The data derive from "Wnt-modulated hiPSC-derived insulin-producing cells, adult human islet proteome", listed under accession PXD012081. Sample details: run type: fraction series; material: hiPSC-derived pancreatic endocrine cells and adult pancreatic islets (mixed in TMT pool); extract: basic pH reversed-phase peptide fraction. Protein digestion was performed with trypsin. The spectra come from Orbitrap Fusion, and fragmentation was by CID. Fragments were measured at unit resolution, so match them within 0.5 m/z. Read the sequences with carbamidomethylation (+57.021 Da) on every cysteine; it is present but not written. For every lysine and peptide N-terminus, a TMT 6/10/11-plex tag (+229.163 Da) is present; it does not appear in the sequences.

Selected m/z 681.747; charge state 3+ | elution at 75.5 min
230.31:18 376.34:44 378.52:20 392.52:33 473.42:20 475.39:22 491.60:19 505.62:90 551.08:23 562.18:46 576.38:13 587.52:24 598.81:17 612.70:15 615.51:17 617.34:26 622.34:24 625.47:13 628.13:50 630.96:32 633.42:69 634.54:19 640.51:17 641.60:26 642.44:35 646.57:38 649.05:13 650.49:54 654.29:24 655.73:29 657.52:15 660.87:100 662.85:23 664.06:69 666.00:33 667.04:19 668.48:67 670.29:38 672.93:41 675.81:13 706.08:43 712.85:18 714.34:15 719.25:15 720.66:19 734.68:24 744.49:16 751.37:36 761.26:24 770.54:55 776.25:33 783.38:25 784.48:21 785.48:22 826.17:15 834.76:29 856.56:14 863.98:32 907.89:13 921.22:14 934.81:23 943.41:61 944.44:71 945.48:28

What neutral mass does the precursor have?
2042.219 Da, from (m/z − 1.00728) × 3.

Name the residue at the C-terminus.
K, that is, lysine.

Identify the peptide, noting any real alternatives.
KPVPELCQGTVK
Conf.: 0.99
Other candidates: none in contention

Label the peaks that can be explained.
376.34 y1+; 392.52 b3++; 475.39 y2+; 505.62 b5++; 562.18 b6++; 576.38 y3+; 587.52 b1+; 630.96 y9++; 633.42 y4+; 634.54 y4+ M+1; 675.81 precursor-H2O+++; 706.08 b8++; 734.68 b9++; 744.49 y5-NH3+; 783.38 b3+; 834.76 b11++

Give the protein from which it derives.
BMP-binding endothelial regulator protein (BMPER, Q8N8U9), residues 540 to 551.

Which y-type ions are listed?
y1, y2, y3, y4 and y9.

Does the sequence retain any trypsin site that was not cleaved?
Zero missed sites.